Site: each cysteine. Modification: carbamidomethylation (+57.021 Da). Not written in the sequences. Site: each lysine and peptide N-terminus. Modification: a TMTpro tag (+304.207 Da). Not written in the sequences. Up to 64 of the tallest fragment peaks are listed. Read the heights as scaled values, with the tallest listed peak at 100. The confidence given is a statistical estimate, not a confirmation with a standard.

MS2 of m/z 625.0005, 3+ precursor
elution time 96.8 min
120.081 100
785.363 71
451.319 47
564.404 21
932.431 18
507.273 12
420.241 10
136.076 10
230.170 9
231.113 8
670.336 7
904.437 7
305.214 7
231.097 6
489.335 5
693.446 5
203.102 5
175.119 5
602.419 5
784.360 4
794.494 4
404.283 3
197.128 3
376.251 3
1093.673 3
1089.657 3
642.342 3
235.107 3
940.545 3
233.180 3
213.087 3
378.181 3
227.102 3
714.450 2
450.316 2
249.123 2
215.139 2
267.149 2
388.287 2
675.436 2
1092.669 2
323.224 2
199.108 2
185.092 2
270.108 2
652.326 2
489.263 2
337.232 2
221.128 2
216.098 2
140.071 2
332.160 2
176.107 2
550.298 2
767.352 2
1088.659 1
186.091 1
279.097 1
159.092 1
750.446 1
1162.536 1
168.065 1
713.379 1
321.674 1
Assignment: DSYDFFTEIK
Conf.: firm, 99%
Intensity explained: 79%; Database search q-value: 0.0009; Taxon: Rattus norvegicus; Observed mass: 1871.980 Da; Order not shown by the fragments: none
Fragment annotation:
451.32 → y1+
564.40 → y2+
693.45 → y3+
794.49 → y4+
420.24 → b1+
507.27 → b2+
670.34 → b3+
785.36 → b4+
932.43 → b5+
675.44 → y3-H2O+
489.26 → b2-H2O+
652.33 → b3-H2O+
767.35 → b4-H2O+
1162.54 → b7-H2O+
642.34 → a3+
904.44 → a5+
203.10 → internal TE-CO
213.09 → internal TE-H2O
221.13 → internal FT-CO
231.10 → internal TE
231.11 → internal FT-H2O
249.12 → internal FT
279.10 → internal YD
120.08 → F immonium
136.08 → Y immonium
305.21 → intact tag

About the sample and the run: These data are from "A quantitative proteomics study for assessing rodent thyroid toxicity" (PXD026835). Species of origin: Rattus norvegicus. Conditions of this sample: strain: Wistar (RjHan:WI), male; material: liver; fraction: 1. Digestion was done with trypsin. These are HCD spectra acquired on Q Exactive HF.